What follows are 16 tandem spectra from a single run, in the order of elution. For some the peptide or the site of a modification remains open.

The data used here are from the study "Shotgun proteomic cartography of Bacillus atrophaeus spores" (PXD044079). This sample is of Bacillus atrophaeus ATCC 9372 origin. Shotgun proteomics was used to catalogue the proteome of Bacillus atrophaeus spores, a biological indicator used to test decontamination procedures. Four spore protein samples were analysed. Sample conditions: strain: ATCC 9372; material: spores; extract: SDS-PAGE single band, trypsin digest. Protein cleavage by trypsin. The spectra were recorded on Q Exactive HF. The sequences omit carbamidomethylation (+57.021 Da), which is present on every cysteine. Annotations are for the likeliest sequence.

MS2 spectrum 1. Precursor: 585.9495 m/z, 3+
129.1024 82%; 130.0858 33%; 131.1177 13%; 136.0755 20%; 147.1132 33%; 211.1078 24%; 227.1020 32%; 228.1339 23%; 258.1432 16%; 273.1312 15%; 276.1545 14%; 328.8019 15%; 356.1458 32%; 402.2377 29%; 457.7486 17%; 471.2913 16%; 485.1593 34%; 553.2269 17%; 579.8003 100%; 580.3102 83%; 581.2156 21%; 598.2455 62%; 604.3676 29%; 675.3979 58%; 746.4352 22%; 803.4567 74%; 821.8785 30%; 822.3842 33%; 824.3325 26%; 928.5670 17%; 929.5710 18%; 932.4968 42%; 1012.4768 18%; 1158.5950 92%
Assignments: {"y1-H2O": 129.1024, "y1-NH3": 130.0858, "y1": 147.1132, "b2-NH3": 211.1078, "EP internal": 227.1020, "b2": 228.1339, "y2-H2O": 258.1432, "y2": 276.1545, "EPE internal": 356.1458, "y8²⁺": 402.2377, "y9-H2O²⁺": 457.7486, "y11²⁺": 579.8003, "b6-NH3": 581.2156, "b6": 598.2455, "y5": 604.3676, "y6": 675.3979, "y7": 746.4352, "y8": 803.4567, "y16²⁺": 821.8785, "y16²⁺ isotope": 822.3842, "b8": 824.3325, "y9": 932.4968, "y11": 1158.5950}
Proposed sequence: INSD[Dehydrated]GEPEEGAASKIEK
Probability: 35%
Alternatives: INSDGE[Dehydrated]PEEGAASKIEK (30%); INS[Dehydrated]DGEPEEGAASKIEK (20%)
The fragments leave the site open.
Protein: Oligopeptide ABC transporter (Binding lipoprotein) (BATR1942_03350, A0ABM5LUU7) | Position in protein: 77-93 | Observed mass: 1754.827 Da

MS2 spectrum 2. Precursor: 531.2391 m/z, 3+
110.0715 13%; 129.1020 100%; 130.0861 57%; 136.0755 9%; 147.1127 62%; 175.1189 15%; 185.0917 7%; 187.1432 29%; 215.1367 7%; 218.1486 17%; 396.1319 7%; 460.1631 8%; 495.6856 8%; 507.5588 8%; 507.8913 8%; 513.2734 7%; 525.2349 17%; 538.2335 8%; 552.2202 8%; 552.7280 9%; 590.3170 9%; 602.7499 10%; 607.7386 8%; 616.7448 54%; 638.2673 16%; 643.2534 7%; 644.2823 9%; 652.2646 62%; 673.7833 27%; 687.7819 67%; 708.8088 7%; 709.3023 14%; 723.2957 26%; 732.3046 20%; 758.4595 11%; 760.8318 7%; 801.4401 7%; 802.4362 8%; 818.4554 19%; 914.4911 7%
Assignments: {"imm. H": 110.0715, "y1-H2O": 129.1020, "y1-NH3": 130.0861, "y1": 147.1127, "y2": 218.1486, "b7²⁺": 396.1319, "b8²⁺": 460.1631, "b9²⁺": 495.6856, "y14³⁺": 507.5588, "y14³⁺ isotope": 507.8913, "precursor-H2O³⁺": 525.2349, "b10²⁺": 552.2202, "b11-H2O²⁺": 607.7386, "b11²⁺": 616.7448, "b12-H2O²⁺": 643.2534, "y12-H2O²⁺": 644.2823, "b12²⁺": 652.2646, "b13²⁺": 687.7819, "y13-NH3²⁺": 708.8088, "b14²⁺": 723.2957, "y14²⁺": 760.8318, "y8": 801.4401}
Proposed sequence: ASQEHAEQAIEAAAK with a calcium ion in place of two protons (+37.947 Da) (unlocalised)
Probability: 90%
Alternatives: none
Protein: 1-pyrroline-5-carboxylate dehydrogenase (rocA, A0ABM5M4L2) | Position in protein: 70-84 | Observed mass: 1590.695 Da

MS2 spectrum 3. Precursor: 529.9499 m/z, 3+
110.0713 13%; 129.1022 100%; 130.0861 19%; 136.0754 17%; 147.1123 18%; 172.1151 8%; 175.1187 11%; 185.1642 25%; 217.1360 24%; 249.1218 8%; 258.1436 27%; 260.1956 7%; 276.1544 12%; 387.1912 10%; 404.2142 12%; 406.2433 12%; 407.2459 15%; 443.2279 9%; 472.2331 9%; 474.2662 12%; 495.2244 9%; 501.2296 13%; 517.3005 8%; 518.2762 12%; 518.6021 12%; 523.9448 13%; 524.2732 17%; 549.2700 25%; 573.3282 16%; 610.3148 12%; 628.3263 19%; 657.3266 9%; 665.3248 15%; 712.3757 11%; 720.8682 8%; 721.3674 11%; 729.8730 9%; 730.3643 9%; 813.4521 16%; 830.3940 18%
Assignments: {"b2²⁺": 129.1022, "y1-NH3": 130.0861, "imm. Y": 136.0754, "y1": 147.1123, "y2-H2O": 258.1436, "y2": 276.1544, "b6²⁺": 387.1912, "y3": 404.2142, "y4": 517.3005, "precursor-H2O³⁺": 523.9448, "precursor-NH3³⁺": 524.2732, "b5": 610.3148, "y5-NH3": 628.3263, "y11-H2O²⁺": 657.3266, "b12²⁺": 721.3674, "y12²⁺": 730.3643, "b7": 830.3940}
Proposed sequence: KKLSEYGLQLQEK and an aluminium ion in place of three protons (+23.958 Da), position not fixed by the fragments
Probability: 90%
Alternatives: none
Protein: Small ribosomal subunit protein uS4 (rpsD, A0ABM5LZZ5) | Position in protein: 42-54 | Observed mass: 1586.828 Da

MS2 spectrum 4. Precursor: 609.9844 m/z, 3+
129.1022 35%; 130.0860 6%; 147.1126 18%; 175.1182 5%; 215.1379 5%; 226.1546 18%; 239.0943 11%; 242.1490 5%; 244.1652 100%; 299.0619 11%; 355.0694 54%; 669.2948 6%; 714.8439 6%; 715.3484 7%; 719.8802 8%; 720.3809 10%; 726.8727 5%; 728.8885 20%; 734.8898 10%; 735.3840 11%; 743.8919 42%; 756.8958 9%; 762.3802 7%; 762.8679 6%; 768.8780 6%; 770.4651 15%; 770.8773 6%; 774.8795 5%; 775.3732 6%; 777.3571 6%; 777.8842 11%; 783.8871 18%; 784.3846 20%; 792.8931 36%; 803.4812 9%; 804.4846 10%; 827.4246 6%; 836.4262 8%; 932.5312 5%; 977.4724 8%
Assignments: {"a2": 129.1022, "y1-NH3": 130.0860, "y1": 147.1126, "y2-H2O": 226.1546, "IQ internal": 242.1490, "y2": 244.1652, "y14-H2O²⁺": 770.8773, "b15-H2O²⁺": 783.8871, "b15-NH3²⁺": 784.3846, "b15²⁺": 792.8931, "y15-H2O²⁺": 827.4246, "y15²⁺": 836.4262}
Proposed sequence: GVIQAAGRDHIIISDPK, carrying a calcium ion in place of two protons (+37.947 Da) at an undetermined site
Probability: 40%
Alternatives: none
Observed mass: 1826.931 Da

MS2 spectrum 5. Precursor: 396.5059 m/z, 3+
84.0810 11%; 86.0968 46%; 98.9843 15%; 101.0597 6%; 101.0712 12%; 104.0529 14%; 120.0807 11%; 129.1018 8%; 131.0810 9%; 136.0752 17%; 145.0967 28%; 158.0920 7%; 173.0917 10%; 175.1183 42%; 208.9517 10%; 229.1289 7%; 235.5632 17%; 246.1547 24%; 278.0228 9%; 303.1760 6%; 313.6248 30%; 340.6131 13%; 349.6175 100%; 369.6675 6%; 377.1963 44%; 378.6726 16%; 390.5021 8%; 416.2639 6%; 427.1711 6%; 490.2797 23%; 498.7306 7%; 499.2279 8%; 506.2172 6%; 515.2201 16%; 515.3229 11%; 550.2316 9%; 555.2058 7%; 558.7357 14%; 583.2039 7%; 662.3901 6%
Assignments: {"imm. L/I": 86.0968, "imm. M": 104.0529, "a2": 131.0810, "y1-NH3": 158.0920, "y1": 175.1183, "y2-NH3": 229.1289, "y2": 246.1547, "y6-H2O²⁺": 369.6675, "y3": 377.1963, "y6²⁺": 378.6726, "precursor-H2O³⁺": 390.5021, "y4": 490.2797, "y9-H2O²⁺": 506.2172, "y9²⁺": 515.2201, "y10²⁺": 558.7357}
Proposed sequence: ASSADIDLMAR with a calcium ion in place of two protons (+37.947 Da) (unlocalised)
Probability: 90%
Alternatives: none
Protein: Cell wall hydrolase (BATR1942_19960, A0ABM5M444) | Position in protein: 6-16 | Observed mass: 1186.496 Da

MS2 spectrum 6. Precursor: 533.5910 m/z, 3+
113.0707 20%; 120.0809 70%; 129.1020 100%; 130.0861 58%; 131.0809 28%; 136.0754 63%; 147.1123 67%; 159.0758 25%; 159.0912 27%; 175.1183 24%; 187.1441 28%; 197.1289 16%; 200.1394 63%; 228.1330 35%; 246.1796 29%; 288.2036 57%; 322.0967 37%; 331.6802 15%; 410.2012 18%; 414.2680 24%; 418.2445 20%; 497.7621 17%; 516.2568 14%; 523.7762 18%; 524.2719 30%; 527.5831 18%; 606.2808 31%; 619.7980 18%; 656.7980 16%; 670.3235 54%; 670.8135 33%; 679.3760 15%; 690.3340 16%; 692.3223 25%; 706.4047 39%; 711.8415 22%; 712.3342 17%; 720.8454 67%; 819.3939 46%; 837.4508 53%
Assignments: {"y1-H2O": 129.1020, "y1-NH3": 130.0861, "a2": 131.0809, "y1": 147.1123, "b2": 159.0758, "y4": 414.2680, "precursor-H2O³⁺": 527.5831, "y12²⁺": 619.7980, "y13²⁺": 670.3235, "y14-H2O²⁺": 711.8415, "y14-NH3²⁺": 712.3342, "y14²⁺": 720.8454}
Proposed sequence: GTTTEDIAASISPGLK plus a calcium ion in place of two protons (+37.947 Da), site not determined
Probability: 40%
Alternatives: none
Observed mass: 1597.751 Da

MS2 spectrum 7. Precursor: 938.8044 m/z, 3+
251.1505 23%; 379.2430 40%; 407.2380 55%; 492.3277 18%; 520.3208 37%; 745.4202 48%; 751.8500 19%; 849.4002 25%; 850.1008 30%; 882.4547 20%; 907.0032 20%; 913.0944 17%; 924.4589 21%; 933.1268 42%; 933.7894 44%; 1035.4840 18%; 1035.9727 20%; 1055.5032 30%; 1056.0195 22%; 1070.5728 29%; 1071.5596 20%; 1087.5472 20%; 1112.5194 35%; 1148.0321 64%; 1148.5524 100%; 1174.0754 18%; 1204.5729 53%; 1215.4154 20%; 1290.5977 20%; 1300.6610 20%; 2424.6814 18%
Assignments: {"HI internal": 251.1505, "a4": 379.2430, "b4": 407.2380, "a5": 492.3277, "b5": 520.3208, "y6": 745.4202, "y15²⁺": 882.4547, "precursor-NH3³⁺": 933.1268, "b19²⁺": 1035.4840, "y9": 1070.5728, "y19²⁺": 1112.5194, "y20²⁺": 1148.0321, "y21²⁺": 1204.5729}
Proposed sequence: LGVHIADVSHYVTENSPIDKEALER plus a sodium ion in place of a proton (+21.982 Da), site not determined
Probability: 40%
Alternatives: none
Observed mass: 2813.391 Da

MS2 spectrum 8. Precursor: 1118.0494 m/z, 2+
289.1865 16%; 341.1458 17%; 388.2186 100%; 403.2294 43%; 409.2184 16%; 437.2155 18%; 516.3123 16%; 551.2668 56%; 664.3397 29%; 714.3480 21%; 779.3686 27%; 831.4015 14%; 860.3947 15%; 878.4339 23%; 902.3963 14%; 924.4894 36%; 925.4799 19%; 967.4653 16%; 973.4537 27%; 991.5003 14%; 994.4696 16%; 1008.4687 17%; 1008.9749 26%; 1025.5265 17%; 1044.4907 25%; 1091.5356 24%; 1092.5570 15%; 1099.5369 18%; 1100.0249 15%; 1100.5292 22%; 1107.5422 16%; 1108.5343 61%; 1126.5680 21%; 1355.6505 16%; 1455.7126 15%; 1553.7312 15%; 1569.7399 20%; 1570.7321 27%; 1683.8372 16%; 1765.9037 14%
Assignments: {"y3": 403.2294, "y4": 516.3123, "y7": 878.4339, "y8-NH3": 1008.4687, "y8": 1025.5265, "y11": 1455.7126, "y12-NH3": 1553.7312, "y12": 1570.7321, "y13": 1683.8372}
Proposed sequence: QLFYLN[Deamidated]MLWFM[Oxidation]TNLLDR
Probability: 25%
Alternatives: none
Observed mass: 2234.084 Da

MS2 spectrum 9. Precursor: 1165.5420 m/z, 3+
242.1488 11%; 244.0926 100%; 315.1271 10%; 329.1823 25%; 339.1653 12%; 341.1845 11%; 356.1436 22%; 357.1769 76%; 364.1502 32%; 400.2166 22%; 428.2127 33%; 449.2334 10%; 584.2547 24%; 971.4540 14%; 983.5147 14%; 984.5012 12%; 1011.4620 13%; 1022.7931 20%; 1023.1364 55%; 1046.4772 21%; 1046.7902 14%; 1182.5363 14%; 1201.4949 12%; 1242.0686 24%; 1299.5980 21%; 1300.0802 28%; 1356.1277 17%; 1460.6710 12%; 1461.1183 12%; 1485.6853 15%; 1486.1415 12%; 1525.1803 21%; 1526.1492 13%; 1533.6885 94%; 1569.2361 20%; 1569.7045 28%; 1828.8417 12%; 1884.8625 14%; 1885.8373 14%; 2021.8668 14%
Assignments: {"AGL internal": 242.1488, "b3": 244.0926, "a4": 329.1823, "b4-H2O": 339.1653, "PEE internal": 356.1436, "b4": 357.1769, "a5": 400.2166, "b5": 428.2127, "PEEID internal": 584.2547, "y8": 983.5147, "b10": 1011.4620, "y21²⁺": 1242.0686, "y22²⁺": 1299.5980, "y23²⁺": 1356.1277, "y26-NH3²⁺": 1525.1803, "y26²⁺": 1533.6885, "y27²⁺": 1569.2361, "y16": 1884.8625}
Proposed sequence: DAGLAPEEIDYINAHGTSTYYNDKYETMAIK isolated at M+1
Probability: 90%
Alternatives: none
Molecular formula: C154H229N37O54S | Theoretical neutral mass: 3492.6031 Da | Explained intensity: 59% | Protein: 3-oxoacyl-[acyl-carrier-protein] synthase 2 (BATR1942_03300, A0ABM5LV39) | Position in protein: 289-319 | Observed mass: 3493.604 Da (M+1 peak)

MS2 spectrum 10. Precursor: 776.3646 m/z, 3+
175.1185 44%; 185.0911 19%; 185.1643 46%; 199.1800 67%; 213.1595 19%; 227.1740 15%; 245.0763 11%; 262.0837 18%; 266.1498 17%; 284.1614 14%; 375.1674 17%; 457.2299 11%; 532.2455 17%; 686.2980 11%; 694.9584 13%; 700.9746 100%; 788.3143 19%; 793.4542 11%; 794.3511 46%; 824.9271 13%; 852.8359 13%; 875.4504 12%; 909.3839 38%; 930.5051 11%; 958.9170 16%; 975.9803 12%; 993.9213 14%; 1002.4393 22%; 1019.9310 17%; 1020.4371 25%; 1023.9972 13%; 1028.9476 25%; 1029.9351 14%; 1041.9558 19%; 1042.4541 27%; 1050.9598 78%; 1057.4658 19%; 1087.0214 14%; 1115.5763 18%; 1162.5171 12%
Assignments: {"y1": 175.1185, "PS internal": 185.0911, "VL-CO internal": 185.1643, "a2": 199.1800, "VL internal": 213.1595, "b2": 227.1740, "PSV-H2O internal": 266.1498, "PSV internal": 284.1614, "y5": 532.2455, "y20³⁺": 700.9746, "y15²⁺": 788.3143, "y16²⁺": 852.8359, "y17²⁺": 909.3839, "y18²⁺": 958.9170, "y19-NH3²⁺": 993.9213, "y19²⁺": 1002.4393, "y20-H2O²⁺": 1041.9558, "y20-NH3²⁺": 1042.4541, "y20²⁺": 1050.9598}
Proposed sequence: LIPSVLEAGEAYGETNIGNGER with a calcium ion in place of two protons (+37.947 Da); the site is not settled
Probability: 40%
Alternatives: VIDEIEAAMKGM[Oxidation]LDPEYEEK isolated at M+1 (20%)
The fragments do not clearly separate these candidates.
Observed mass: 2326.072 Da

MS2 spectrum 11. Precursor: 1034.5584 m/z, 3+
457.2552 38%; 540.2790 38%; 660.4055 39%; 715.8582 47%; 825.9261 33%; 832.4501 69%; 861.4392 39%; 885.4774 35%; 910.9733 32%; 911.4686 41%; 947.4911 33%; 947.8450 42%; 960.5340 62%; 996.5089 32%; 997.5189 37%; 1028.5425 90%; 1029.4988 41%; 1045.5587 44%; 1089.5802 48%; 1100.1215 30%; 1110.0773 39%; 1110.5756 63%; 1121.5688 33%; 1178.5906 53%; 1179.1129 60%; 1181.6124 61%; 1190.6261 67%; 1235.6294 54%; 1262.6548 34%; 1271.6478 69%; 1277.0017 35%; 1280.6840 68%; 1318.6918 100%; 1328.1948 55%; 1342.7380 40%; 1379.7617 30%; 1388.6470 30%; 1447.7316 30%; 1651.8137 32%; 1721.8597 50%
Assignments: {"y6": 660.4055, "y16²⁺": 825.9261, "y8": 832.4501, "y17²⁺": 861.4392, "y18²⁺": 910.9733, "b18-H2O²⁺": 911.4686, "b19-NH3²⁺": 947.4911, "y9": 960.5340, "b20-H2O²⁺": 997.5189, "precursor-NH3³⁺": 1028.5425, "y21²⁺": 1045.5587, "y10": 1089.5802, "y22²⁺": 1110.0773, "y22²⁺ isotope": 1110.5756, "y23²⁺": 1178.5906, "b11": 1181.6124, "y11": 1190.6261, "y24²⁺": 1235.6294, "y25-NH3²⁺": 1262.6548, "b12": 1280.6840, "y13": 1318.6918, "b26²⁺": 1328.1948, "b13": 1379.7617, "y17": 1721.8597}
Proposed sequence: LFSVLANHEAVVVAGFQGATEKGDITTIGR isolated at M+1
Probability: 90%
Alternatives: none
Molecular formula: C138H222N38O43 | Theoretical neutral mass: 3099.6353 Da | Explained intensity: 66% | Protein: Aspartokinase (BATR1942_06185, A0ABN3Z9D3) | Position in protein: 126-155 | Observed mass: 3100.653 Da (M+1 peak)

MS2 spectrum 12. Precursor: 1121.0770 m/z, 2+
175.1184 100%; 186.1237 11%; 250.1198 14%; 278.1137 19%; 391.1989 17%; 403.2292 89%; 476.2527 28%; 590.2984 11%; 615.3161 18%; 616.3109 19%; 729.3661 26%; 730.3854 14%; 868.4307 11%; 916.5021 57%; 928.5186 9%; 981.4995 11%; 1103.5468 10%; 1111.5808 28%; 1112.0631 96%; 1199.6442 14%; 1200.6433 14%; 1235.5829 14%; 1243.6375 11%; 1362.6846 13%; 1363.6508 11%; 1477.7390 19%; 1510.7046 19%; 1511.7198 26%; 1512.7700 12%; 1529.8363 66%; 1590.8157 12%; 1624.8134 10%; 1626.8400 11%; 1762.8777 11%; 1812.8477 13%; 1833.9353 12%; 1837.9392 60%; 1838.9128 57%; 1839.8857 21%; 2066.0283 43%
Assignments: {"y1": 175.1184, "a2": 250.1198, "b2": 278.1137, "b3": 391.1989, "y3": 403.2292, "y5": 615.3161, "y6": 729.3661, "y7-NH3": 868.4307, "y8-NH3": 981.4995, "precursor-H2O²⁺": 1111.5808, "precursor-NH3²⁺": 1112.0631, "y10-NH3": 1243.6375, "y12-NH3": 1477.7390, "y13-NH3": 1590.8157, "b16": 1837.9392, "b18": 2066.0283}
Proposed sequence: NYLAGNLSFYVIRNPDLDR isolated at M+1
Probability: 80%
Alternatives: NYLAGN[Deamidated]LSFYVIRNPDLDR (5%)
The 1 Da shift has two readings: isotope or deamidation.
Protein: Spore cortex lytic enzyme (BATR1942_00375, A0ABN3Z4V8) | Position in protein: 98-116 | Observed mass: 2240.139 Da (M+1 peak)

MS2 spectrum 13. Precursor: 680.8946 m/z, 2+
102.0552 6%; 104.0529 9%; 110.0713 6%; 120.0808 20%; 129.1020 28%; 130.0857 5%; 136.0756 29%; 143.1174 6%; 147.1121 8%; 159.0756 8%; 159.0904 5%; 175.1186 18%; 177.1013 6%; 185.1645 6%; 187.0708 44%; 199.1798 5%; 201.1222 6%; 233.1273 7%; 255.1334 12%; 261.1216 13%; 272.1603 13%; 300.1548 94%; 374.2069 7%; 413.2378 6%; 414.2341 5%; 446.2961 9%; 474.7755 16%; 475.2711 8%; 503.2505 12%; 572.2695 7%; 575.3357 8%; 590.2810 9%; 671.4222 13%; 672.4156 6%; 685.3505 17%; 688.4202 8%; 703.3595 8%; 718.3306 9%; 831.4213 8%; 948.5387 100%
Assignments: {"imm. E": 102.0552, "y1-H2O": 129.1020, "y1-NH3": 130.0857, "imm. Y": 136.0756, "y1": 147.1121, "a2": 159.0756, "b2": 187.0708, "SI internal": 201.1222, "PY-CO internal": 233.1273, "PY internal": 261.1216, "a3": 272.1603, "b3": 300.1548, "IPY internal": 374.2069, "b4": 413.2378, "y4": 446.2961, "y8²⁺": 474.7755, "PYIE internal": 503.2505, "y5": 575.3357, "PYIES internal": 590.2810, "y6": 688.4202, "PYIESI internal": 703.3595, "y8": 948.5387}
Proposed sequence: DALIPYIESIVK
Probability: 90%
Alternatives: none
Molecular formula: C64H105N13O19 | Theoretical neutral mass: 1359.7650 Da | Explained intensity: 73% | Protein: Ribosome maturation factor RimM (rimM, A0ABM5LW75) | Position in protein: 143-154 | Observed mass: 1359.775 Da

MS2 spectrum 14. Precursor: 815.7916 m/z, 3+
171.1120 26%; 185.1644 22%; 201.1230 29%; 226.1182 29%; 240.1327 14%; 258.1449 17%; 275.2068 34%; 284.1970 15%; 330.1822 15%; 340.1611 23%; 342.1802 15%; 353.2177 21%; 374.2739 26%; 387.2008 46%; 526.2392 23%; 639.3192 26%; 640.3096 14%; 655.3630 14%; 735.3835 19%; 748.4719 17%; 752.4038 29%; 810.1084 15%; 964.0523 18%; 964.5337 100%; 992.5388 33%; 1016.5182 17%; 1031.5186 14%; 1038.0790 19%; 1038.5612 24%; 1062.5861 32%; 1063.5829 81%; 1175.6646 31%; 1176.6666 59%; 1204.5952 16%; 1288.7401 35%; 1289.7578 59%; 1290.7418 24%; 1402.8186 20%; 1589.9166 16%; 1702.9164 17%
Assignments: {"b2": 171.1120, "LS internal": 201.1230, "PQ internal": 226.1182, "GLS-H2O internal": 240.1327, "GLS internal": 258.1449, "y2": 275.2068, "b3": 284.1970, "PQN internal": 340.1611, "b4-H2O": 353.2177, "y3": 374.2739, "PQNW internal": 526.2392, "y6": 748.4719, "PQNWLL internal": 752.4038, "precursor-NH3³⁺": 810.1084, "y16²⁺": 964.5337, "y8": 992.5388, "y17²⁺": 1038.0790, "y9": 1063.5829, "y10": 1176.6666, "y11": 1289.7578, "y12": 1402.8186}
Proposed sequence: LGLSFPQNWLLIADQ[Deamidated]FNIVKK
Probability: 90%
Alternatives: LGLSFPQNWLLIADQFN[Deamidated]IVKK (5%)
The fragments leave the site open.
Molecular formula: C117H181N27O30 | Theoretical neutral mass: 2444.3468 Da | Explained intensity: 62% | Protein: Spore peptidoglycan hydrolase (BATR1942_18690, A0ABN3ZFU9) | Position in protein: 403-423 | Observed mass: 2444.353 Da

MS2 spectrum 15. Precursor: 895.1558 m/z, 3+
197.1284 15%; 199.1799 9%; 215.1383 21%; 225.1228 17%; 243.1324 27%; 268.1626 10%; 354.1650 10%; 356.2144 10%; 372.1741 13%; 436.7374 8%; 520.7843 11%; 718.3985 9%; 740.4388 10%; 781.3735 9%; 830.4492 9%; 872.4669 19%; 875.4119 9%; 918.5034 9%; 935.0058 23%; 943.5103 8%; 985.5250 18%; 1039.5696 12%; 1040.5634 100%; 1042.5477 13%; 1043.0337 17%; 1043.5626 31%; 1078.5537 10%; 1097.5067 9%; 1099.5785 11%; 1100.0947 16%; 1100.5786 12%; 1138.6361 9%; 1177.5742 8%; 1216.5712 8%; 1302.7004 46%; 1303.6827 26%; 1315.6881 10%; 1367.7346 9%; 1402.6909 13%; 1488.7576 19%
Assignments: {"a2": 215.1383, "b2-H2O": 225.1228, "b2": 243.1324, "PGI internal": 268.1626, "b3-H2O": 354.1650, "LEL internal": 356.2144, "b3": 372.1741, "y16²⁺": 935.0058, "y17²⁺": 985.5250, "y18²⁺": 1043.0337, "y19²⁺": 1099.5785, "y11": 1302.7004, "y12": 1488.7576}
Proposed sequence: ELELLDTPGILWPKFEDELVGLR isolated at M+1
Probability: 90%
Alternatives: none
Molecular formula: C125H196N28O37 | Theoretical neutral mass: 2681.4316 Da | Explained intensity: 37% | Protein: Ribosome biogenesis GTPase A (rbgA, A0ABM5LW78) | Position in protein: 166-188 | Observed mass: 2682.446 Da (M+1 peak)

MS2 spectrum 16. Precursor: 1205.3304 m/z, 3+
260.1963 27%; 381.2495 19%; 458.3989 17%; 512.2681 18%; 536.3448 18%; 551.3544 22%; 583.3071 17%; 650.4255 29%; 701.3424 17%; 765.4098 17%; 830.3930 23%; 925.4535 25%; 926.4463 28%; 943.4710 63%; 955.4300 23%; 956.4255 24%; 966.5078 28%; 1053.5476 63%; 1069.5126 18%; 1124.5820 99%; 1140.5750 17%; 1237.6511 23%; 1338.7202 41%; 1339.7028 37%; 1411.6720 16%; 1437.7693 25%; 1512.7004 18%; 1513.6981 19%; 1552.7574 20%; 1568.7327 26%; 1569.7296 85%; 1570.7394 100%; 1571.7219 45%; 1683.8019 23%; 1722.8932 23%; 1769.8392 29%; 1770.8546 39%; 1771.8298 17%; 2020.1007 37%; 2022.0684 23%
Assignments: {"y2": 260.1963, "LGIP internal": 381.2495, "PTVVD internal": 512.2681, "y4": 536.3448, "PVIAIG internal": 551.3544, "PTVVDA internal": 583.3071, "b8": 830.3930, "b9-H2O": 925.4535, "b9-NH3": 926.4463, "b9": 943.4710, "y8": 966.5078, "y9": 1053.5476, "y10": 1124.5820, "y11": 1237.6511, "y12": 1338.7202, "y13": 1437.7693, "y16": 1722.8932, "y19": 2020.1007}
Proposed sequence: ELSNDTLGIPVIAIGVPTVVDAVTIASDTVDYILK isolated at M+2
Probability: 90%
Alternatives: none
Molecular formula: C163H271N37O54 | Theoretical neutral mass: 3610.9597 Da | Explained intensity: 48% | Protein: Germination protease (gpr, A0ABM5LZ34) | Position in protein: 224-258 | Observed mass: 3612.969 Da (M+2 peak)